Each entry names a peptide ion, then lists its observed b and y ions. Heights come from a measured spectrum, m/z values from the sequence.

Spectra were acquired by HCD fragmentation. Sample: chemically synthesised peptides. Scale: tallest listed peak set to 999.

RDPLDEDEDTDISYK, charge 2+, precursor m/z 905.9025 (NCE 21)
mz:147.113 ab:140 y1
mz:272.135 ab:999 b2
mz:310.176 ab:190 y2
mz:397.208 ab:430 y3
mz:510.292 ab:639 y4
mz:597.299 ab:799 b5
mz:726.367 ab:569 y6
mz:751.318 ab:150 b13++
mz:841.369 ab:549 b7
mz:970.436 ab:450 y8
mz:1085.438 ab:500 b9
mz:1214.506 ab:500 y10
mz:1301.513 ab:759 b11
mz:1414.597 ab:460 b12
mz:1501.629 ab:290 b13
mz:1539.670 ab:729 y13
mz:1664.692 ab:230 b14

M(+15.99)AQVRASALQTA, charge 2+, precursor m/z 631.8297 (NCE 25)
mz:191.103 ab:559 y2
mz:319.161 ab:290 y3
mz:347.138 ab:20 b3
mz:380.692 ab:20 b7++
mz:416.211 ab:200 b8++
mz:432.245 ab:70 y4
mz:446.207 ab:30 b4
mz:458.764 ab:110 y9++
mz:472.753 ab:340 b9++
mz:503.282 ab:30 y5
mz:522.793 ab:100 y10++
mz:536.782 ab:999 b10++
mz:587.306 ab:679 b11++
mz:590.314 ab:20 y6
mz:602.308 ab:60 b5
mz:661.352 ab:10 y7
mz:673.345 ab:90 b6
mz:760.377 ab:170 b7
mz:817.453 ab:30 y8
mz:831.414 ab:400 b8
mz:944.498 ab:889 b9
mz:1072.557 ab:599 b10

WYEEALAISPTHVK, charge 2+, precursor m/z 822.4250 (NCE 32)
mz:147.113 ab:100 y1
mz:246.181 ab:70 y2
mz:350.150 ab:360 b2
mz:383.240 ab:230 y3
mz:479.193 ab:240 b3
mz:484.288 ab:60 y4
mz:581.341 ab:619 y5
mz:608.235 ab:120 b4
mz:668.373 ab:979 y6
mz:679.272 ab:140 b5
mz:781.457 ab:629 y7
mz:792.356 ab:90 b6
mz:852.494 ab:999 y8
mz:863.393 ab:80 b7
mz:965.578 ab:619 y9
mz:1036.615 ab:490 y10
mz:1165.658 ab:380 y11
mz:1294.700 ab:619 y12
mz:1457.763 ab:120 y13

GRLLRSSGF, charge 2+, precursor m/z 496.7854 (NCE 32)
mz:166.086 ab:999 y1
mz:214.130 ab:350 b2
mz:223.108 ab:769 y2
mz:298.703 ab:470 b5++
mz:310.140 ab:100 y3
mz:327.214 ab:90 b3
mz:342.219 ab:170 b6++
mz:385.735 ab:110 b7++
mz:390.224 ab:50 y7++
mz:397.172 ab:60 y4
mz:414.246 ab:290 b8++
mz:440.298 ab:180 b4
mz:468.275 ab:100 y8++
mz:553.273 ab:260 y5
mz:666.357 ab:380 y6
mz:779.441 ab:729 y7

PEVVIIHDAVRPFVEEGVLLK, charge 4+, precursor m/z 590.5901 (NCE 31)
mz:147.113 ab:699 y1
mz:227.103 ab:782 b2
mz:260.197 ab:466 y2
mz:326.171 ab:416 b3
mz:373.281 ab:166 y3
mz:394.737 ab:133 b7++
mz:425.239 ab:500 b4
mz:452.250 ab:200 b8++
mz:529.371 ab:83 y5
mz:537.303 ab:50 b10++
mz:538.324 ab:400 b5
mz:567.982 ab:100 b15+++
mz:570.318 ab:549 y15+++
mz:608.012 ab:183 y16+++
mz:615.354 ab:67 b11++
mz:630.004 ab:416 b17+++
mz:645.707 ab:233 y17+++
mz:651.408 ab:166 b6
mz:658.413 ab:83 y6
mz:678.730 ab:266 y18+++
mz:693.411 ab:100 y12++
mz:711.753 ab:433 y19+++
mz:728.930 ab:333 y13++
mz:754.767 ab:300 y20+++
mz:786.443 ab:849 y14++
mz:786.948 ab:999 b14++
mz:787.456 ab:516 y7
mz:788.466 ab:83 b7
mz:851.470 ab:100 b15++
mz:854.973 ab:766 y15++
mz:911.515 ab:416 y16++
mz:915.991 ab:67 b16++
mz:944.502 ab:666 b17++
mz:968.057 ab:316 y17++
mz:994.036 ab:350 b18++
mz:1017.591 ab:150 y18++
mz:1050.578 ab:100 b19++

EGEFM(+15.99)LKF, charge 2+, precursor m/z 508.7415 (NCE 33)
mz:166.086 ab:879 y1
mz:187.071 ab:290 b2
mz:294.181 ab:999 y2
mz:316.114 ab:70 b3
mz:351.188 ab:120 y5++
mz:407.265 ab:450 y3
mz:554.301 ab:699 y4
mz:610.218 ab:50 b5
mz:701.369 ab:519 y5
mz:830.412 ab:120 y6
mz:887.433 ab:130 y7

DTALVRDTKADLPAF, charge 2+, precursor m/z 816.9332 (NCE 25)
mz:166.086 ab:10 y1
mz:217.082 ab:20 b2
mz:237.123 ab:20 y2
mz:288.119 ab:50 b3
mz:334.176 ab:999 y3
mz:401.203 ab:50 b4
mz:447.260 ab:140 y4
mz:500.271 ab:10 b5
mz:593.807 ab:60 b11++
mz:633.324 ab:20 y6
mz:650.349 ab:110 b12++
mz:656.373 ab:20 b6
mz:673.377 ab:20 y12++
mz:698.875 ab:120 b13++
mz:708.896 ab:20 y13++
mz:734.394 ab:290 b14++
mz:759.420 ab:180 y14++
mz:761.419 ab:10 y7
mz:771.400 ab:70 b7
mz:862.467 ab:40 y8
mz:872.447 ab:40 b8
mz:977.494 ab:10 y9
mz:1000.542 ab:60 b9
mz:1071.579 ab:50 b10
mz:1133.595 ab:10 y10
mz:1186.606 ab:170 b11
mz:1299.690 ab:509 b12

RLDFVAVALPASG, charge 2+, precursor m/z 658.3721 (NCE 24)
mz:163.071 ab:50 y2
mz:234.108 ab:10 y3
mz:331.161 ab:999 y4
mz:401.235 ab:90 b7++
mz:436.753 ab:220 b8++
mz:444.245 ab:80 y5
mz:493.295 ab:130 b9++
mz:515.282 ab:30 y6
mz:541.821 ab:60 b10++
mz:577.340 ab:30 b11++
mz:620.856 ab:20 b12++
mz:631.356 ab:20 b5
mz:702.393 ab:40 b6
mz:801.462 ab:110 b7
mz:872.499 ab:200 b8
mz:985.583 ab:889 b9
mz:1153.673 ab:30 b11

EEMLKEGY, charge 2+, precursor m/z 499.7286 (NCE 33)
mz:182.081 ab:470 y1
mz:239.103 ab:130 y2
mz:259.092 ab:210 b2
mz:305.166 ab:10 y5++
mz:368.145 ab:60 y3
mz:370.686 ab:50 y6++
mz:390.133 ab:20 b3
mz:496.240 ab:999 y4
mz:609.324 ab:629 y5
mz:631.312 ab:20 b5
mz:740.365 ab:280 y6
mz:869.407 ab:30 y7

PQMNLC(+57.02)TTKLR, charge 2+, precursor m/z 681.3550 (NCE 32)
mz:175.119 ab:190 y1
mz:226.119 ab:999 b2
mz:288.203 ab:80 y2
mz:357.159 ab:140 b3
mz:416.298 ab:50 y3
mz:446.258 ab:20 y7++
mz:471.202 ab:120 b4
mz:503.279 ab:30 y8++
mz:517.346 ab:50 y4
mz:568.799 ab:130 y9++
mz:584.286 ab:60 b5
mz:618.393 ab:180 y5
mz:632.829 ab:160 y10++
mz:778.424 ab:450 y6
mz:891.508 ab:260 y7
mz:1005.551 ab:509 y8
mz:1136.591 ab:979 y9
mz:1264.650 ab:120 y10